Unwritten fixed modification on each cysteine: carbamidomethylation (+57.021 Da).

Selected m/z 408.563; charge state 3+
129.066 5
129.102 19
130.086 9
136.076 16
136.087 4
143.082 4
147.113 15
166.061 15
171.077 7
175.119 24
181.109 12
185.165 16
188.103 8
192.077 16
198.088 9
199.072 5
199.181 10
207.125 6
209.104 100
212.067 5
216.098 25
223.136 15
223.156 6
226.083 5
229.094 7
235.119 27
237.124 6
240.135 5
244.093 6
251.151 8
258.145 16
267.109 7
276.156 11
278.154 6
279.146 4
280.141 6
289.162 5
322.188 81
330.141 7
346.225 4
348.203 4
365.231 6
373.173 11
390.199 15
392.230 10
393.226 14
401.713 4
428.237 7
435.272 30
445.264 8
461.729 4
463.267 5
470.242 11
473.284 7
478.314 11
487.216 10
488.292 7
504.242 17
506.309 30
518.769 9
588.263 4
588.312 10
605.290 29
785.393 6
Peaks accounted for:
- 147.113: y1 +K
- 276.156: y2 +E
- 390.199: y3 +N
- 504.242: y4 +N
- 605.290: y5 +T
- 209.104: b2 +AH
- 322.188: b3 +I
- 435.272: b4 +L
- 506.309: b5 +A
- 129.102: y1-H2O
- 130.086: y1-NH3
- 258.145: y2-H2O
- 373.173: y3-NH3
- 487.216: y4-NH3
- 588.263: y5-NH3
- 181.109: a2
- 478.314: a5
- 188.103: int. TN-CO
- 198.088: int. TN-H2O
- 216.098: int. TN
- 223.156: int. HI-CO
- 226.083: int. NE-H2O
- 229.094: int. NN
- 244.093: int. NE
- 251.151: int. HI
- 330.141: int. TNN
Proposed sequence: AHILAITNNEK (almost certain, 99%)
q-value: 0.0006; From protein: Pyruvate kinase (pyk, D5RFQ4); Organism: Fusobacterium nucleatum; Observed mass: 1222.667 Da; Residues whose order the peaks leave open: A1-H2

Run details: Source organism: Fusobacterium nucleatum subsp. nucleatum ATCC 23726. The sample: strain: ATCC 23726; material: cells; genome: NZ_CP028109.1. Protease: trypsin. Instrument and fragmentation method: Orbitrap Fusion, HCD.